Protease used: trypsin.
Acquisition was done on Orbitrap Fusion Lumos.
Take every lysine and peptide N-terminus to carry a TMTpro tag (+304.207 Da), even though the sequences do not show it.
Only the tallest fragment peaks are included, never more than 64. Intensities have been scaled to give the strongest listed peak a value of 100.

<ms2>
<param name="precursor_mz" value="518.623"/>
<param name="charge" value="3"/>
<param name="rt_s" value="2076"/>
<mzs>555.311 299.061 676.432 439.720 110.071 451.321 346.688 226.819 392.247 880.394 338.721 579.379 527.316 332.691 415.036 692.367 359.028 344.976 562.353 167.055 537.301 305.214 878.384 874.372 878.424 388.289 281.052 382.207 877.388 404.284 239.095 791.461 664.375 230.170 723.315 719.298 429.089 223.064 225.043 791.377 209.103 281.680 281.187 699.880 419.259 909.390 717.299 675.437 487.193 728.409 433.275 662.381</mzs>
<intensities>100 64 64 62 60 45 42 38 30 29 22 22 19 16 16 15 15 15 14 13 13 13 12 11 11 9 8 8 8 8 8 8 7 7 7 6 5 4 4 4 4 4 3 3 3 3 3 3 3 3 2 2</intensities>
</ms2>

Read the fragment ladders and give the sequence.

Precursor record: m/z 518.623 | charge 3+ | neutral mass 1552.847 Da.

With water plus a proton (19.018) as the starting point, the y ladder from the C-terminus reads:
y1 451.321: +432.303 = K(+304.21)
y2 579.379: +128.058 = Q
y3 676.432: +97.053 = P
y4 791.461: +115.029 = D
From the last y ion up to MH+: 762.39 = a gap, left open

b ions read from the N-terminal end; the starting point is a proton (1.007):
b1 392.247: +391.240 = S with the terminal +304.21
b2 555.311: +163.064 = Y
b3 692.367: +137.056 = H

Given the precursor mass, the b ion at 692.367 and the y ion at 791.461 break bonds that are 71.03 apart: A

This spectrum was matched to SYHADPQK, which has a computed mass of 1552.849 Da.

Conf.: 99%
Identified fragments:
b2 555.31
y3 676.43
b5++ 439.72
imm(H) 110.07
y1 451.32
b3++ 346.69
b1 392.25
y3++ 338.72
y2 579.38
a2 527.32
b3 692.37
y2-NH3 562.35
b2-H2O 537.30
cleaved tag 305.21
b4++ 382.21
y4 791.46
a3 664.38
int HA 209.10
y2-NH3++ 281.68
int YHAD 487.19